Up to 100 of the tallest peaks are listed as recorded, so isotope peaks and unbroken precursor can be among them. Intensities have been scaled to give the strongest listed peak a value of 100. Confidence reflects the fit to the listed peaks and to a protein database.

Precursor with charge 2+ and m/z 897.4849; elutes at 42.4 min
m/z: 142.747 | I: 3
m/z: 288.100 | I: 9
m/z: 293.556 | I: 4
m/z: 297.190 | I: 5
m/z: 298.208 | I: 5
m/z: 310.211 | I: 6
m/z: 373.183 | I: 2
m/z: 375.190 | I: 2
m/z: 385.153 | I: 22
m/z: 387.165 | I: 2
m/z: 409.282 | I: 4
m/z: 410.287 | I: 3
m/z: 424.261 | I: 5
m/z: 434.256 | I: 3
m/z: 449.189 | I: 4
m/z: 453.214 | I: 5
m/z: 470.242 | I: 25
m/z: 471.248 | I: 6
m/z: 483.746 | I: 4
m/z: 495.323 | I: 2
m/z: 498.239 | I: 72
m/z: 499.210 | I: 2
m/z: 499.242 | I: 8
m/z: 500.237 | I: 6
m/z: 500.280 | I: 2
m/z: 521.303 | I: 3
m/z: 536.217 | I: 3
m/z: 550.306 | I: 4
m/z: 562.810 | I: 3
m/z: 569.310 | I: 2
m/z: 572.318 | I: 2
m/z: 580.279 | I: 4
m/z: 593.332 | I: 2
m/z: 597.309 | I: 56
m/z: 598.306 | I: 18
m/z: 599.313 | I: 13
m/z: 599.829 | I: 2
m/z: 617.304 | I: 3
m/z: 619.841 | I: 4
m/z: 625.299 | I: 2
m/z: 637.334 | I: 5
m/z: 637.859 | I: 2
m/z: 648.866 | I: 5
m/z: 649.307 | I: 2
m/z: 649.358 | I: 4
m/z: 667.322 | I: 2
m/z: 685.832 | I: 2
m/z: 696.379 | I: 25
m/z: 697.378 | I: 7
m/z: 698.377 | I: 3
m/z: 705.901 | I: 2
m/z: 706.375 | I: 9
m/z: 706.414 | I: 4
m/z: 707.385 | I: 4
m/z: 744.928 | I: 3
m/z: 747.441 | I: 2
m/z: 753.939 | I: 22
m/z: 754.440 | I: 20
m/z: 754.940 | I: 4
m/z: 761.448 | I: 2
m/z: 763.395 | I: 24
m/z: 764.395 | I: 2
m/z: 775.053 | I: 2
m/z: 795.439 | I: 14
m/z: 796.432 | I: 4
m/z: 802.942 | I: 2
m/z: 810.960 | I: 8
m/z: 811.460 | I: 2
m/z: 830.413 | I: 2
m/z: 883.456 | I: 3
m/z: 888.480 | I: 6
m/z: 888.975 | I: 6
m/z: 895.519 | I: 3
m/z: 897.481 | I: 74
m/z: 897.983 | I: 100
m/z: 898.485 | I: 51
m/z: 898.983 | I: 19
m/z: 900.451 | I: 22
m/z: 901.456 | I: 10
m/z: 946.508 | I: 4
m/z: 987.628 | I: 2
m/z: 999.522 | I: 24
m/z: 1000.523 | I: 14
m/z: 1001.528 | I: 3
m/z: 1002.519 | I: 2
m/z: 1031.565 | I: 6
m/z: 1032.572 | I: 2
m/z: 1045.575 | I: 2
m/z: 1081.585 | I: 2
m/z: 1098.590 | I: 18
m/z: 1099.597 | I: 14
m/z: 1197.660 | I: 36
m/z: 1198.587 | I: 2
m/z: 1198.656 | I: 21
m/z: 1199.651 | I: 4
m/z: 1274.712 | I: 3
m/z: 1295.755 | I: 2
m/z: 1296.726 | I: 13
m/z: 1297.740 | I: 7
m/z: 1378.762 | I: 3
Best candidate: [Acetyl]-MNPIVVVVHGGGASSISK [confident, 99%]
PTMs: acetylation on the N-terminus | Calculated mass: 1792.9506 Da | Cleavages seen: 13 of 17 | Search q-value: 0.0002 | Residues the ladder does not order: G12-A13, S15-K18
Ion assignments:
prec++ iso1	897.983
prec++	897.481
b4	498.239
b5	597.309
prec++ iso2	898.485
y13	1197.660
b6	696.379
a4	470.242
y9	763.395
y11	999.522
b3	385.153
y16++	753.939
y10	900.451
y13 iso1	1198.656
y16++ iso1	754.440
prec++ iso3	898.983
y12	1098.590
y12 iso1	1099.597
b7	795.439
y11 iso1	1000.523
y14	1296.726
y10 iso1	901.456
b2	288.100
y8	706.375
b4 iso1	499.242
y17++	810.960
y14 iso1	1297.740
b6 iso1	697.378
PIV internal	310.211
prec-H2O++	888.480
b9	1031.565
a4 iso1	471.248
prec-H2O++ iso1	888.975
y14++	648.866
b13++	637.334
y13 iso2	1199.651
b5-NH3	580.279
y16++ iso2	754.940
y7	649.358
PIVV internal	409.282
y8 iso1	707.385
y4	434.256
y16-H2O++	744.928
y5	521.303
b6 iso2	698.377
y11 iso2	1001.528
y17++ iso1	811.460
b9 iso1	1032.572
a5	569.310
SSIS internal	375.190
y12-NH3	1081.585
y9 iso1	764.395

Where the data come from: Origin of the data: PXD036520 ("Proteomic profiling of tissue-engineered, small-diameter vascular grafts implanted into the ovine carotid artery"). In terms of species, the sample is from Ovis aries. Enzyme: trypsin. These spectra were measured on timsTOF Pro.